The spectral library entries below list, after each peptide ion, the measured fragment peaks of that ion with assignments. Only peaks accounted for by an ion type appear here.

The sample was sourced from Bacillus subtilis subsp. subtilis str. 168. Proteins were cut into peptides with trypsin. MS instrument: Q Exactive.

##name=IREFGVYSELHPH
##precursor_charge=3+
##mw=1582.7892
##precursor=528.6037
882.407 0.052 <y7>
865.452 0.062 <b7>
837.458 0.031 <a7>
719.347 0.191 <y6>
702.394 0.424 <b6>
674.398 0.263 <a6>
632.315 0.048 <y5>
603.325 0.401 <b5>
503.275 0.057 <y4>
467.224 0.123 <int. SELH>
390.187 0.041 <y3>
380.195 0.031 <int. ELH>
372.177 0.041 <y3-H2O>
253.164 0.029 <b2-NH3>
253.130 0.360 <y2>
235.119 0.227 <y2-H2O>
217.082 0.031 <int. SE>
189.087 0.030 <int. SE-CO>
156.077 0.172 <y1>
136.076 1.000 <imm. Y>
120.081 0.175 <imm. F>
110.072 0.435 <imm. H>
102.056 0.034 <imm. E>
Estimated probability: 99%

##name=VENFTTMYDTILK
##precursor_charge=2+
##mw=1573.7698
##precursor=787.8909
1085.544 0.448 <y9>
883.464 0.197 <y7>
474.330 0.249 <y4>
343.162 0.502 <b3>
260.197 0.225 <y2>
244.093 0.184 <int. EN>
229.119 0.838 <b2>
226.083 0.152 <int. EN-H2O>
201.123 1.000 <a2>
147.113 0.240 <y1>
136.076 0.265 <imm. Y>
129.102 0.581 <y1-H2O>
120.081 0.608 <imm. F>
Estimated probability: 99%